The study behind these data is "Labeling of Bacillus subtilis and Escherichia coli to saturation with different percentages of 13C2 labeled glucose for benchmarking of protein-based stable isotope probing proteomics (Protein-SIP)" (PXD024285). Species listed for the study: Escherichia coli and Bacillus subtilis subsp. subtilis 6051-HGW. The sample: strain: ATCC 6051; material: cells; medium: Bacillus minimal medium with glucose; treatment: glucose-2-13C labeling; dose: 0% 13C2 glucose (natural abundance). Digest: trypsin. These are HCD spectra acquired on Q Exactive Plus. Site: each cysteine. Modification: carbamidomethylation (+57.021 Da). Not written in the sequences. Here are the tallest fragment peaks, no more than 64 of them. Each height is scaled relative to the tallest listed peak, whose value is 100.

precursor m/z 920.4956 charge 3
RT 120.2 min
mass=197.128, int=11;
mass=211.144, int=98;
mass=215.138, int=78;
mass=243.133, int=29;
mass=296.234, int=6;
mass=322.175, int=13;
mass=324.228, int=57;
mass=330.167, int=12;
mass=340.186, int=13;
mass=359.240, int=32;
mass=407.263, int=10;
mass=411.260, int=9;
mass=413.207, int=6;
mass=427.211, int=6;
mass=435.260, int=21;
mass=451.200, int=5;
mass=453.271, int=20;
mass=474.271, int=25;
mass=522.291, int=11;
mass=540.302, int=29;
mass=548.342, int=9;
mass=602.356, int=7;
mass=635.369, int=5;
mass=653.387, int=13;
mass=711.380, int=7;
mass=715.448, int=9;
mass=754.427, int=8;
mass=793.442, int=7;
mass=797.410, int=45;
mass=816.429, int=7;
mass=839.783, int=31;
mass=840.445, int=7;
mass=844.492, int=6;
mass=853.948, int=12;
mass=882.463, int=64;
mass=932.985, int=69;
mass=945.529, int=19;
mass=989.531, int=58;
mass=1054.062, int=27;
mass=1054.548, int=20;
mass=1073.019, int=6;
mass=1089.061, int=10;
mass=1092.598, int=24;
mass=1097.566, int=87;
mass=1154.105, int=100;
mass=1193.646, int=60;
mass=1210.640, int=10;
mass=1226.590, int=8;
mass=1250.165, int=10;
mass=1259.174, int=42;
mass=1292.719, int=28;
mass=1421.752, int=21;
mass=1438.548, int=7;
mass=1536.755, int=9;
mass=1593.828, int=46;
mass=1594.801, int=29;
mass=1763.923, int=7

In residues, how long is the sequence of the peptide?
It has 25 residues.

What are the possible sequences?
EIPIISELTGLGDEVTFTEIKDLAR
Chance of being right: 99%

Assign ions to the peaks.
211.144: internal IP, 215.138: a2, 243.133: b2, 322.175: b3-H2O, 324.228: internal IPI, 330.167: internal ISE, 340.186: b3, 359.240: y3, 411.260: internal PIIS, 435.260: b4-H2O, 453.271: b4, 474.271: y4, 540.302: internal PIISE, 548.342: b5-H2O, 602.356: y5, 635.369: b6-H2O, 653.387: b6, 711.380: y12^2, 715.448: y6, 797.410: y14^2, 839.783: y23^3, 844.492: y7, 853.948: y15^2, 882.463: y16^2, 932.985: y17^2, 945.529: y8, 989.531: y18^2, 1054.062: y19^2, 1089.061: y20-NH3^2, 1092.598: y9, 1097.566: y20^2, 1154.105: y21^2, 1193.646: y10, 1210.640: y22^2, 1250.165: y23-H2O^2, 1259.174: y23^2, 1292.719: y11, 1421.752: y12, 1593.828: y14, 1763.923: y16